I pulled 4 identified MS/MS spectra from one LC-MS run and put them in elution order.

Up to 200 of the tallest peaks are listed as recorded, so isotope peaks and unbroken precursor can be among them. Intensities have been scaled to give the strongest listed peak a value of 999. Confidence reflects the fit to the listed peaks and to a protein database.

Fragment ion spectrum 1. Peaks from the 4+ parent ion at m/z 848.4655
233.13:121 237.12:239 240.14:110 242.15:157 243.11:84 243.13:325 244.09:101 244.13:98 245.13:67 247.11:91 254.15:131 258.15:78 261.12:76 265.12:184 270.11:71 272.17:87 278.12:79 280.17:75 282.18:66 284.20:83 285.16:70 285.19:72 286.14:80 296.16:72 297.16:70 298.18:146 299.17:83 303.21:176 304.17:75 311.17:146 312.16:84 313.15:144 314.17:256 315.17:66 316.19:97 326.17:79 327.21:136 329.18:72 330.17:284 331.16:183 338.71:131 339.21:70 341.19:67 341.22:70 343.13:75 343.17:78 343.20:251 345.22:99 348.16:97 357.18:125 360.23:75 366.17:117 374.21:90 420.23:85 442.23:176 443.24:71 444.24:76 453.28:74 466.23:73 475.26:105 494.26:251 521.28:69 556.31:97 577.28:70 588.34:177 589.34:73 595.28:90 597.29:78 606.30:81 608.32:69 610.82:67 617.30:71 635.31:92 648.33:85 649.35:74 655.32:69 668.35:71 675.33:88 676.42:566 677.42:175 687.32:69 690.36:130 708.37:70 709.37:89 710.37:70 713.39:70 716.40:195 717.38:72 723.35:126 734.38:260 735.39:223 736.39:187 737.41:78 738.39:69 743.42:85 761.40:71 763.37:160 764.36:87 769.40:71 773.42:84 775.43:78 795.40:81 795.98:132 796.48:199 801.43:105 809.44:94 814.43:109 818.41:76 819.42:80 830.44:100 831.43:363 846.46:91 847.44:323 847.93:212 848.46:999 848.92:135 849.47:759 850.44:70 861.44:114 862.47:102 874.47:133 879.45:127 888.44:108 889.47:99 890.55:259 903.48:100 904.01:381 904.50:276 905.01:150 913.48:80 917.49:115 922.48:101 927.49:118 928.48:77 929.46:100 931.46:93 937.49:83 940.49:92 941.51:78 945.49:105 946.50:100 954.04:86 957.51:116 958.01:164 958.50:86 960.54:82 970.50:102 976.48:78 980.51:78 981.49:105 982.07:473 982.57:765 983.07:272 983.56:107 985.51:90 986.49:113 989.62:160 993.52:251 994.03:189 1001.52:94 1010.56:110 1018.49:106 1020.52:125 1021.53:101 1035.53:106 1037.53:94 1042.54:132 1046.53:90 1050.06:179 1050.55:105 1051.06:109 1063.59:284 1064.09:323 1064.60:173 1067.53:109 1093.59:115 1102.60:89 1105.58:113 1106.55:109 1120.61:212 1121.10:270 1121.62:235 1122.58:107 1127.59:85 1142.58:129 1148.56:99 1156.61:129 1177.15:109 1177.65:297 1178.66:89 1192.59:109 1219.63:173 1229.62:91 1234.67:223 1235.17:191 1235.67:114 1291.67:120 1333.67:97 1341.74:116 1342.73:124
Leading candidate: TITQTYTLDLNYGVTDRFGIQVTLPYLKR isolated at M+1
Match confidence: 90%
PTMs: none; Share of listed intensity explained: 31%; Bonds covered: 14 of 28; Protein: Transporter (NITMOv2_1616, A0A0K2GAS0); Species: Nitrospira moscoviensis; Precursor neutral mass: 3389.833 Da (M+1 peak)
What each peak is: 303.21 y2, 676.42 y5, 338.71 y5^2, 890.55 y7, 989.62 y8, 795.98 y13^2, 904.01 y15^2, 982.07 y17^2, 1063.59 y18^2, 1120.61 y19^2, 1177.15 y20^2, 1234.67 y21^2, 1341.74 y23^2, 316.19 b3, 444.24 b4, 708.37 b6, 922.48 b8, 1037.53 b9, 298.18 b3-H2O, 690.36 b6-H2O, 1192.59 b21-NH3^2, 240.14 internal GVT-H2O, 258.15 internal GVT, 299.17 internal GIQ, 311.17 internal QVT-H2O, 312.16 internal TLD-H2O, 313.15 internal TQT-H2O, 329.18 internal QVT, 330.17 internal TLD, 331.16 internal TQT, 341.22 internal IQV, 348.16 internal TYT-H2O, 366.17 internal TYT, 374.21 internal LPY, 475.26 internal TLPY, 677.42 y5+i, 709.37 b6+i, 796.48 y13^2+i, 982.57 y17^2+i, 983.07 y17^2+2i, 1064.09 y18^2+i, 1064.60 y18^2+2i, 1121.10 y19^2+i, 1177.65 y20^2+i, 1235.17 y21^2+i, 1235.67 y21^2+2i

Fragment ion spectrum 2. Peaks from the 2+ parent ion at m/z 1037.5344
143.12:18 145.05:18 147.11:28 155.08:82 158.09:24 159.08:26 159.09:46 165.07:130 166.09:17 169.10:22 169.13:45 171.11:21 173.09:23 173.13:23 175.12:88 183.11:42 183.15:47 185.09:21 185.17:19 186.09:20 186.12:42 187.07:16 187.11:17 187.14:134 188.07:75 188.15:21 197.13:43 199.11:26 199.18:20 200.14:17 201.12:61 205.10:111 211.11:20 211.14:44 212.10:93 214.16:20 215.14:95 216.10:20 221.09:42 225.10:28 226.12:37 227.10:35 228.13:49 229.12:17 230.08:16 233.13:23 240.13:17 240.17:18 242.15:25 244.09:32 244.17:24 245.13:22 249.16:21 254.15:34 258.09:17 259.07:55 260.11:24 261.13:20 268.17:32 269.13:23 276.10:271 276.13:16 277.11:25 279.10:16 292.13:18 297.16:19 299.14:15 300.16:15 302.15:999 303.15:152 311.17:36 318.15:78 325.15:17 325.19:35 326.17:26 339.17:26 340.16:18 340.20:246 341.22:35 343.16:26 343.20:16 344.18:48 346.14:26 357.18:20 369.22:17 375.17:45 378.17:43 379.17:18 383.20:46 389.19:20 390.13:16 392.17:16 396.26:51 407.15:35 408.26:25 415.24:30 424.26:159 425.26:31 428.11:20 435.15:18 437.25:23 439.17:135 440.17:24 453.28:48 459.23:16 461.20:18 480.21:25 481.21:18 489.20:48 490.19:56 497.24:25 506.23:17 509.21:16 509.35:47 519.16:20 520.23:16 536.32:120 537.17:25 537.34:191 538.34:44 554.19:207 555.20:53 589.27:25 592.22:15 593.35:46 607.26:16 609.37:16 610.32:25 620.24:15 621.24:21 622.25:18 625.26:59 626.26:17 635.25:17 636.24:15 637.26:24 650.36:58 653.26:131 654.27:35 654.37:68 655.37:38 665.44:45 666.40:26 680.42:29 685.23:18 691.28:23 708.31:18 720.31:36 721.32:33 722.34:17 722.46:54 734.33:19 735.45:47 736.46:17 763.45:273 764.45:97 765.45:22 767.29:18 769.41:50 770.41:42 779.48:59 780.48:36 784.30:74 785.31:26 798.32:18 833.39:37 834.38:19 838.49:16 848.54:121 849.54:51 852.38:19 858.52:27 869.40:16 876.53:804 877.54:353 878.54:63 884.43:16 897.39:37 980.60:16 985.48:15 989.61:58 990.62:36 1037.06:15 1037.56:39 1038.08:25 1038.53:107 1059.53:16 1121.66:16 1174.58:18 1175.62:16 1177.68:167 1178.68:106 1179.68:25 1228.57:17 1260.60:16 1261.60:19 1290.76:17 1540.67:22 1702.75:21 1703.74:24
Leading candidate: M[Oxidation]QYDVMIPGGKPVGGLIPW
Match confidence: 99%
PTMs: oxidation on M1; Precursor error: +5.5 ppm; Share of listed intensity explained: 42%; Bonds covered: 9 of 18; Protein: Uncharacterized protein (NITMOv2_4475, A0A0K2GIZ3); Species: Nitrospira moscoviensis; Precursor neutral mass: 2073.054 Da
What each peak is: 205.10 y1, 302.15 y2, 415.24 y3, 1177.68 y12, 1290.76 y13, 276.10 b2, 439.17 b3, 554.19 b4, 653.26 b5, 784.30 b6, 897.39 b7, 212.10 b2-CH4SO, 258.09 b2-H2O, 259.07 b2-NH3, 375.17 b3-CH4SO, 490.19 b4-CH4SO, 537.17 b4-NH3, 635.25 b5-H2O, 636.24 b5-NH3, 720.31 b6-CH4SO, 833.39 b7-CH4SO, 625.26 a5, 228.13 internal GGL, 254.15 internal PVG, 268.17 internal IPG, 311.17 internal PVGG, 325.19 internal IPGG, 340.20 internal PGGK, 341.22 internal GGLI, 346.14 internal DVM, 378.17 internal YDV, 407.15 internal QYD, 424.26 internal PVGGL, 437.25 internal PGGKP, 459.23 internal DVMI, 506.23 internal QYDV, 509.21 internal YDVM, 536.32 internal PGGKPV, 537.34 internal PVGGLI, 159.09 Imm-W, 277.11 b2+i, 303.15 y2+i, 379.17 internal YDV+i, 425.26 internal PVGGL+i, 440.17 b3+i, 538.34 internal PVGGLI+i, 555.20 b4+i, 626.26 a5+i, 654.27 b5+i, 1178.68 y12+i, 1179.68 y12+2i

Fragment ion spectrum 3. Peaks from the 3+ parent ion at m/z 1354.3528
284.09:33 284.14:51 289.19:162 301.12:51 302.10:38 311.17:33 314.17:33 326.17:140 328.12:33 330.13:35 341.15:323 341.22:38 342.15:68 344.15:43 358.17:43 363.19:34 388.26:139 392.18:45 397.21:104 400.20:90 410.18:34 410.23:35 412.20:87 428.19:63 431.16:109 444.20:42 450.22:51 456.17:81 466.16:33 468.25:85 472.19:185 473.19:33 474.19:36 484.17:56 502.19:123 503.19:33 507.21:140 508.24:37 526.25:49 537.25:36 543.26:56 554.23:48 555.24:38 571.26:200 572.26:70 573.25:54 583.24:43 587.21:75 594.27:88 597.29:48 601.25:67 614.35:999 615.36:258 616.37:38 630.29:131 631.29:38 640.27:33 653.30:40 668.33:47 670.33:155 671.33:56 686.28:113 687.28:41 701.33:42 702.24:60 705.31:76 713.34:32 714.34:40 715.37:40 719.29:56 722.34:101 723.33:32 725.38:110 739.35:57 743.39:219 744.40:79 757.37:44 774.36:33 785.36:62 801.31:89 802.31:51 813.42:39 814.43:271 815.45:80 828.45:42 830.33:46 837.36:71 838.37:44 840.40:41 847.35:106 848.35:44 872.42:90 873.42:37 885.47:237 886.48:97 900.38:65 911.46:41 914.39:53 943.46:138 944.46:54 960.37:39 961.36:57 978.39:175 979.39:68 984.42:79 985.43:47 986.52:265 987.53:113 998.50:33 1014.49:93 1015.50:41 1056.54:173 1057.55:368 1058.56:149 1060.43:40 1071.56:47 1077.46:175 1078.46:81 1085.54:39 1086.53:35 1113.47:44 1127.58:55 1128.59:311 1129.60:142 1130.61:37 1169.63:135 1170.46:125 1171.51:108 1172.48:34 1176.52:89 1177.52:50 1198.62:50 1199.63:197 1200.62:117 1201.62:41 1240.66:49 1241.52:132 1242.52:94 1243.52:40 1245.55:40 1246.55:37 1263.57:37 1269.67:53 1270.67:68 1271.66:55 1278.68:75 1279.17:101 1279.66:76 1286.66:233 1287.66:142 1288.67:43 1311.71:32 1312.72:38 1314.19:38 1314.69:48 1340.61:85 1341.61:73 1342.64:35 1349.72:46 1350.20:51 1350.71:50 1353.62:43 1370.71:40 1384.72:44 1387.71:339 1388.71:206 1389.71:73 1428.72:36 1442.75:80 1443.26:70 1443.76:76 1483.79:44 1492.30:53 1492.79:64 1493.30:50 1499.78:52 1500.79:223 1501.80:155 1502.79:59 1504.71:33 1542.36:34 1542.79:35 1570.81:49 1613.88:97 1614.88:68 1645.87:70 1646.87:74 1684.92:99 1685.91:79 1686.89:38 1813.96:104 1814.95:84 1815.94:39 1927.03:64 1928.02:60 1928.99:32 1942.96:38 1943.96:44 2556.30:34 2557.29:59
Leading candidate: YLDDPDQMVVSVAAPMSDAKLEALLTSAAATAAEPEVAAK isolated at M+1
Match confidence: 99%
PTMs: none; Share of listed intensity explained: 59%; Bonds covered: 28 of 39; Protein: Large ribosomal subunit protein bL25 (rplY, A0A0K2G7Z5); Species: Nitrospira moscoviensis; Precursor neutral mass: 4060.037 Da (M+1 peak)
What each peak is: 289.19 y3, 388.26 y4, 614.35 y6, 743.39 y7, 814.43 y8, 885.47 y9, 986.52 y10, 1057.55 y11, 1128.59 y12, 1199.63 y13, 1286.66 y14, 1387.71 y15, 1500.79 y16, 1613.88 y17, 1684.92 y18, 1813.96 y19, 1927.03 y20, 1278.68 y26^2, 1314.19 y27^2, 1349.72 y28^2, 1442.75 y30^2, 1492.30 y31^2, 392.18 b3, 507.21 b4, 719.29 b6, 847.35 b7, 978.39 b8, 1077.46 b9, 1176.52 b10, 1263.57 b11, 1504.71 b14, 725.38 y7-H2O, 1269.67 y26-H2O^2, 830.33 b7-NH3, 961.36 b8-NH3, 1060.43 b9-NH3, 1245.55 b11-H2O, 314.17 internal LEA, 326.17 internal PEV, 328.12 internal DDP, 341.15 internal PDQ, 344.15 internal LDD, 397.21 internal PEVA, 431.16 internal PMSD, 456.17 internal DPDQ, 468.25 internal PEVAA, 472.19 internal PDQM, 571.26 internal PDQMV, 630.29 internal PMSDAK, 670.33 internal PDQMVV, 342.15 internal PDQ+i, 473.19 internal PDQM+i, 572.26 internal PDQMV+i, 615.36 y6+i, 631.29 internal PMSDAK+i, 671.33 internal PDQMVV+i, 744.40 y7+i, 848.35 b7+i, 886.48 y9+i, 979.39 b8+i, 987.53 y10+i, 1058.56 y11+i, 1078.46 b9+i, 1129.60 y12+i, 1130.61 y12+2i, 1177.52 b10+i, 1246.55 b11-H2O+i, 1279.17 y26^2+i, 1279.66 y26^2+2i, 1287.66 y14+i, 1288.67 y14+2i, 1314.69 y27^2+i, 1388.71 y15+i, 1389.71 y15+2i, 1501.80 y16+i, 1502.79 y16+2i, 1614.88 y17+i, 1685.91 y18+i, 1928.02 y20+i

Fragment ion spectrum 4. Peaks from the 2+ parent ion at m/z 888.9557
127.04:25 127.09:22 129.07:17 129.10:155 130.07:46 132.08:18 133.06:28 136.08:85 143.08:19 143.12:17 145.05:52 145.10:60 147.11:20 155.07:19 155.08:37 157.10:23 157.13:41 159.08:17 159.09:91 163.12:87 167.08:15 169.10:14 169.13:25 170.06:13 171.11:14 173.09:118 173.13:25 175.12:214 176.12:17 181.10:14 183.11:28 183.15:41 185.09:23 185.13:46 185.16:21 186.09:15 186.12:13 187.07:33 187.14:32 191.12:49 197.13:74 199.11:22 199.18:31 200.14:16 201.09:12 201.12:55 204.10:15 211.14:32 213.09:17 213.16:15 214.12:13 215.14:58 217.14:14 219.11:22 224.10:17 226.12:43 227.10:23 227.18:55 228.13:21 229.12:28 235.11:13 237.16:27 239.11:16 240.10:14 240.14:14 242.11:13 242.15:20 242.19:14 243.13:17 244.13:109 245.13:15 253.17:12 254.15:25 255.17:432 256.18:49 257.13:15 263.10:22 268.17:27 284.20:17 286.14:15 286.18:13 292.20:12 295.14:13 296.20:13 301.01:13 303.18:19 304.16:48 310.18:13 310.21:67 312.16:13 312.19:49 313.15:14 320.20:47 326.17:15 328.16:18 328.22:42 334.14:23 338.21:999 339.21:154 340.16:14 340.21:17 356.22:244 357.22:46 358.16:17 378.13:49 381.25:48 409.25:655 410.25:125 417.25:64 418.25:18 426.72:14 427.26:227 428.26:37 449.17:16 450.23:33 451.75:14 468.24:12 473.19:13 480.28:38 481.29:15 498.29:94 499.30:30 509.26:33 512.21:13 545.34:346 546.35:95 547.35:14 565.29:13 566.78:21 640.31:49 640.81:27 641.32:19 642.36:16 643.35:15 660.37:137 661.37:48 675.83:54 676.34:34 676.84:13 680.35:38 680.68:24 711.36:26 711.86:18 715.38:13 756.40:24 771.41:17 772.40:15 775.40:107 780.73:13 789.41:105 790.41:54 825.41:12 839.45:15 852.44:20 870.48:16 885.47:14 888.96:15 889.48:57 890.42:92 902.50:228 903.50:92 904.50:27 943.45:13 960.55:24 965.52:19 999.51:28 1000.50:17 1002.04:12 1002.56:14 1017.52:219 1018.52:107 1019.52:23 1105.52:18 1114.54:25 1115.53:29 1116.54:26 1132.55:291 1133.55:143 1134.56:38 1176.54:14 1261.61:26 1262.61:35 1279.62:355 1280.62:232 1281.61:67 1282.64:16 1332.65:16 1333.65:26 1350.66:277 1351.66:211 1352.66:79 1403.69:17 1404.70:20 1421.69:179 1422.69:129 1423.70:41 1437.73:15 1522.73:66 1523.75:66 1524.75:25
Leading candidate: [Formyl]-ILTAAFDDLEDKIER
Match confidence: 85%
Competing matches: something unlisted [15%]
PTMs: formylation on the N-terminus; Precursor error: +1.5 ppm; Share of listed intensity explained: 75%; Bonds covered: 13 of 14; Protein: CHASE3 domain-containing protein (NITMOv2_4532, A0A0K2GJ01); Species: Nitrospira moscoviensis; Precursor neutral mass: 1775.897 Da
What each peak is: 175.12 y1, 304.16 y2, 417.25 y3, 545.34 y4, 660.37 y5, 789.41 y6, 902.50 y7, 451.75 y7^2, 1017.52 y8, 509.26 y8^2, 1132.55 y9, 566.78 y9^2, 1279.62 y10, 640.31 y10^2, 1350.66 y11, 675.83 y11^2, 1421.69 y12, 711.36 y12^2, 255.17 b2, 356.22 b3, 427.26 b4, 498.29 b5, 642.36 y5-H2O, 885.47 y7-NH3, 999.51 y8-H2O, 1000.50 y8-NH3, 1114.54 y9-H2O, 1115.53 y9-NH3, 1261.61 y10-H2O, 1332.65 y11-H2O, 1403.69 y12-H2O, 237.16 b2-H2O, 338.21 b3-H2O, 409.25 b4-H2O, 480.28 b5-H2O, 227.18 a2, 328.22 a3, 888.96 p^2, 143.08 internal AA, 145.10 internal TA-CO, 155.08 internal TA-H2O, 173.09 internal TA, 187.14 internal LT-CO, 191.12 internal AF-CO, 197.13 internal LT-H2O, 201.12 internal DL-CO, 215.14 internal LT, 219.11 internal AF, 229.12 internal DL, 235.11 internal FD-CO, 242.19 internal KI, 243.13 internal LE, 244.13 internal DK, 263.10 internal FD, 268.17 internal LTA-H2O, 286.18 internal LTA, 334.14 internal AFD, 357.22 internal DKI, 358.16 internal DLE, 378.13 internal FDD, 449.17 internal AFDD, 473.19 internal DDLE, 176.12 y1+i, 245.13 internal DK+i, 256.18 b2+i, 339.21 b3-H2O+i, 340.21 b3-H2O+2i, 410.25 b4-H2O+i, 428.26 b4+i, 481.29 b5-H2O+i, 499.30 b5+i, 546.35 y4+i, 547.35 y4+2i, 640.81 y10^2+i, 641.32 y10^2+2i, 661.37 y5+i, 676.34 y11^2+i, 711.86 y12^2+i, 790.41 y6+i, 903.50 y7+i, 904.50 y7+2i, 1018.52 y8+i, 1019.52 y8+2i, 1116.54 y9-NH3+i, 1133.55 y9+i, 1134.56 y9+2i, 1262.61 y10-H2O+i, 1280.62 y10+i, 1281.61 y10+2i, 1333.65 y11-H2O+i, 1351.66 y11+i, 1352.66 y11+2i, 1404.70 y12-H2O+i, 1422.69 y12+i, 1423.70 y12+2i

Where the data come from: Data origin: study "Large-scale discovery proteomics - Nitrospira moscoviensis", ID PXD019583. The sample was sourced from Nitrospira moscoviensis. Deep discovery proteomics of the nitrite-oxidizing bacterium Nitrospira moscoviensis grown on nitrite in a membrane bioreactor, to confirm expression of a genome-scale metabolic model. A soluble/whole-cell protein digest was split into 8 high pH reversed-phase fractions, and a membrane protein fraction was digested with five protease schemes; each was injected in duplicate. Conditions of this sample: strain: M-1; genome: NZ_CP011801.1; material: cells; medium: NOB mineral salts medium with nitrite; setting: membrane bioreactor, steady state; extract: membrane protein fraction (DDM solubilised). The proteins underwent trypsin digestion. The mass spectrometer was Q Exactive.